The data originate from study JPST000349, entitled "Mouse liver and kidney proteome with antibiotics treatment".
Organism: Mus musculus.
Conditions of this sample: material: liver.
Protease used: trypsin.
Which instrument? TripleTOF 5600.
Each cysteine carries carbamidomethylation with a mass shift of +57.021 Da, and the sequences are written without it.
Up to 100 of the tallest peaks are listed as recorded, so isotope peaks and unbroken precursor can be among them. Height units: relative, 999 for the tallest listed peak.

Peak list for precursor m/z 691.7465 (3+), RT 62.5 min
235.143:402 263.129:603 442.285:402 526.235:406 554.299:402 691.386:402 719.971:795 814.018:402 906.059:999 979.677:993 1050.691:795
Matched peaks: y4 442.29, y9 979.68, y10 1050.69, y18²⁺ 906.06, a2 235.14
Putative IDs:
  YVALTSPGPHALLLVVPLGR 60%
Measured neutral mass: 2072.218 Da